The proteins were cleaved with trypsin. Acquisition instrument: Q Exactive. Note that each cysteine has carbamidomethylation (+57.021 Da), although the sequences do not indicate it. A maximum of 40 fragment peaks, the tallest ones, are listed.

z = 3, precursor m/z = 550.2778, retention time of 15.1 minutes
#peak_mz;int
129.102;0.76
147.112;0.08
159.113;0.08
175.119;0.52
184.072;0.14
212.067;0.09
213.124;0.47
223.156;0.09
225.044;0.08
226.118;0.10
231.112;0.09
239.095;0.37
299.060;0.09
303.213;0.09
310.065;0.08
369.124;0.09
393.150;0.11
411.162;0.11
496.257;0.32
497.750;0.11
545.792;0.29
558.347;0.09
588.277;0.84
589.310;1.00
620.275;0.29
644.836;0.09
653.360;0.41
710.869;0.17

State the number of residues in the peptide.
Number of residues: 15.

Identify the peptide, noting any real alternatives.
NNDKSVCTTAAVGRR
Conf.: high

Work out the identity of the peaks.
y1 at 175.119, y5 at 558.347, y9(2+) at 496.257, y10(2+) at 545.792, y11(2+) at 589.310, y12(2+) at 653.360, y13(2+) at 710.869, y12-NH3(2+) at 644.836, b2-NH3 at 212.067

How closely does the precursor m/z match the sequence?
Error in ppm: +0.3 (calculated m/z 550.2776).

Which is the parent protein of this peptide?
Salivary lipocalin (DPMN_165829, A0A9D4IX11), residues 106 to 120.

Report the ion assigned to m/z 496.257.
m/z 496.257 is due to y9(2+), that is, the last 9 residues (CTTAAVGRR), charge 2+.